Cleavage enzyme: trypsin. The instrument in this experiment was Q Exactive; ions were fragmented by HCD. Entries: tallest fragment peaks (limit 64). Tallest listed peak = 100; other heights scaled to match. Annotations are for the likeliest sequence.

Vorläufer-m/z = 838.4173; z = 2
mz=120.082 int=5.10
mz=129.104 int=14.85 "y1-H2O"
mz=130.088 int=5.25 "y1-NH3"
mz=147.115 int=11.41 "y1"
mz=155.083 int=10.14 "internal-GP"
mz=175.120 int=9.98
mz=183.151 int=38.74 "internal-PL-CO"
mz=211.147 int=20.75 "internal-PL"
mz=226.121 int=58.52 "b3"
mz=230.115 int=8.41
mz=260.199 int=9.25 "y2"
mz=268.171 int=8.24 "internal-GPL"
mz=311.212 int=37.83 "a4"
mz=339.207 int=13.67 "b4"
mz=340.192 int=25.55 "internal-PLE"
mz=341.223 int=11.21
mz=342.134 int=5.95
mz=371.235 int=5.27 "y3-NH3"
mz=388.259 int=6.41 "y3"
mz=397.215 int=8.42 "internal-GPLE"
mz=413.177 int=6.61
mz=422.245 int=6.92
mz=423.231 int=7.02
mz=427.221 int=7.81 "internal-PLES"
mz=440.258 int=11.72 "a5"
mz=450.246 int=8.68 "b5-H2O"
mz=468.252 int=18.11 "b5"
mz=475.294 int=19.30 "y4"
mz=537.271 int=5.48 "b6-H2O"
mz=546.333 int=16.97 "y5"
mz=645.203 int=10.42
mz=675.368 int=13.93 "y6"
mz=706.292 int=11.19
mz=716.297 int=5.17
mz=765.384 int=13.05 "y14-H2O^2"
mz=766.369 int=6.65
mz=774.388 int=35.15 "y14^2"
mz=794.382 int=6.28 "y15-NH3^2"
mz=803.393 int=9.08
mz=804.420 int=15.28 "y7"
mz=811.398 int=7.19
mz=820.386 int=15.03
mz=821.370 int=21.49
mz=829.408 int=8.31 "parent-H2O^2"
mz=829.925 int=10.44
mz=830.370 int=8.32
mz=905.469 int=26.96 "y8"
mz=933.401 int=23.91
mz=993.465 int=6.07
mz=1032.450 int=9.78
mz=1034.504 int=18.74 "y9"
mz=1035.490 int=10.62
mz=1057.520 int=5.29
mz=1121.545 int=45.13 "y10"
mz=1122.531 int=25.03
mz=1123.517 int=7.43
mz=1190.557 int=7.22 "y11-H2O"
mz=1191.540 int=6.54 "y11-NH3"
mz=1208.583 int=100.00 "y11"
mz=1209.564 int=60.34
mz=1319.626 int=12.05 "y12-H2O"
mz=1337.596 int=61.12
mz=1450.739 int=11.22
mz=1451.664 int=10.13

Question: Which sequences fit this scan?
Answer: AGPLESSETEEASQLK (near certain)

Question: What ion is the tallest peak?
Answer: The annotation at m/z 1208.583 is y11, which stands for the last 11 residues (SSETEEASQLK), charge 1+.

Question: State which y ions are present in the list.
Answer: y1, y2, y3, y4, y5, y6, y7, y8, y9, y10, y11 and y14.